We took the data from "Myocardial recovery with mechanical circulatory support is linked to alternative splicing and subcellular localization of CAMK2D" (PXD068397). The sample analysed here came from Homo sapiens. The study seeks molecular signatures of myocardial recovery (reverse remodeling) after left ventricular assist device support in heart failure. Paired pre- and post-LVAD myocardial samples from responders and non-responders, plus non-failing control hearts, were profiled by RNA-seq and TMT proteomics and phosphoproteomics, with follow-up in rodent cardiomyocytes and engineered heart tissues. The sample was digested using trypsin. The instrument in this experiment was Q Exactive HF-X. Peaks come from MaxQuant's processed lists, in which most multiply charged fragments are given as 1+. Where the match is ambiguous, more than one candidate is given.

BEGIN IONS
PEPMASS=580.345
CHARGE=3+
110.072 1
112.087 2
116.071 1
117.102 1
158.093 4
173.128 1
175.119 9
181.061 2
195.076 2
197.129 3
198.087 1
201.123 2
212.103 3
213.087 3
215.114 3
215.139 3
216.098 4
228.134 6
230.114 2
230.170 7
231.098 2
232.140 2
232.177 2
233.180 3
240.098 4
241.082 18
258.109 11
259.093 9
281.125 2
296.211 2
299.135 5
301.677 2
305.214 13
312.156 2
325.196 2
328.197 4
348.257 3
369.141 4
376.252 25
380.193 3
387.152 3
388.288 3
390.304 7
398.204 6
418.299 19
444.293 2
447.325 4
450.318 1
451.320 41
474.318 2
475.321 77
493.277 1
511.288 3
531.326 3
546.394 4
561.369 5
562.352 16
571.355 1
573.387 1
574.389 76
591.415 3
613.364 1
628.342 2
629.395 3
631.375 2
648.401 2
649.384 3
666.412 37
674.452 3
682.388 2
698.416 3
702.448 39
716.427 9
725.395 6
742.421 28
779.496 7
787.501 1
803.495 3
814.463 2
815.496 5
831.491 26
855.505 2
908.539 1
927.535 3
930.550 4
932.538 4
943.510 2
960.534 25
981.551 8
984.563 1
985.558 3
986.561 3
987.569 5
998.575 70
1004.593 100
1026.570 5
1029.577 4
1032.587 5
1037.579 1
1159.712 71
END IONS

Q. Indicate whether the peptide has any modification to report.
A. Yes, it is modified: a TMTpro tag on the N-terminus and a TMTpro tag on K10.

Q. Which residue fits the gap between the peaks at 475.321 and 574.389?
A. The spacing of 99.068 matches valine (V), whose residue mass is 99.068.

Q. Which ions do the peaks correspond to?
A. 173.128 [int(IS-CO)]; 198.087 [int(SQ-H2O)]; 201.123 [int(IS)]; 216.098 [int(SQ)]; 228.134 [int(VQ)]; 230.114 [int(QE-CO)]; 231.098 [int(EE-CO)]; 240.098 [int(QE-H2O)]; 241.082 [int(EE-H2O)]; 258.109 [int(QE)]; 259.093 [int(EE)]; 305.214 [intact tag]; 325.196 [y(3)-NH3++]; 348.257 [a(1)]; 369.141 [int(QEE-H2O)]; 376.252 [b(1)]; 387.152 [int(QEE)]; 447.325 [a(2)]; 451.320 [y(1)]; 475.321 [b(2)]; 546.394 [a(3)]; 561.369 [y(2)-H2O]; 562.352 [y(2)-NH3]; 574.389 [b(3)]; 648.401 [y(3)-H2O]; 649.384 [y(3)-NH3]; 666.412 [y(3)]; 674.452 [a(4)]; 682.388 [y(9)++]; 702.448 [b(4)]; 779.496 [y(4)]; 803.495 [a(5)]; 814.463 [b(5)-NH3]; 831.491 [b(5)]; 908.539 [y(5)]; 932.538 [a(6)]; 943.510 [b(6)-NH3]; 960.534 [b(6)]; 1037.579 [y(6)]

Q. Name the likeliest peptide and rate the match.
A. (tmtpro)-AVVQEEISQK(tmtpro)
Assignment confidence: secure, 99%
Other possibilities: nothing close

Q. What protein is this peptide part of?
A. Titin (TTN, Q8WZ42), residues 33893 to 33902.

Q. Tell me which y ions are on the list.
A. y1, y3, y4, y5, y6 and y9.